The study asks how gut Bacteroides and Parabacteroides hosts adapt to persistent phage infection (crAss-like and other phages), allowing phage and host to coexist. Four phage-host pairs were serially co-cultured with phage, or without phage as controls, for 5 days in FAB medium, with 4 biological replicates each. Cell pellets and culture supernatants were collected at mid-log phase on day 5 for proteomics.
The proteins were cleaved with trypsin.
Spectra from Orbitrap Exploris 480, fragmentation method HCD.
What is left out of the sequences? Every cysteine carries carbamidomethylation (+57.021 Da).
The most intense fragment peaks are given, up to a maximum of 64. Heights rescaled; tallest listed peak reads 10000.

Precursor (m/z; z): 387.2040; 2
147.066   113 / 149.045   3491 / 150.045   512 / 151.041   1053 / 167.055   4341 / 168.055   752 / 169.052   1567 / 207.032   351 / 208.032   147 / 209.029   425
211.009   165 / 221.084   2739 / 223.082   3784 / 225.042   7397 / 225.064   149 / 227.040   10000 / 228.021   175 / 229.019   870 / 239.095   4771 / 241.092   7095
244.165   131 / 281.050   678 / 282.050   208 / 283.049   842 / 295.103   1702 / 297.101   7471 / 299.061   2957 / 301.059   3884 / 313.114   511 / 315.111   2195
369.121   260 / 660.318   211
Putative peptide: ISEAEPK
Est. probability: 90%
Other contenders: none
Chemical formula: C33H56N8O13; Error: -4.2 ppm; Measured neutral mass: 772.393 Da
Peak annotations: 244.165: y2 | 660.318: y6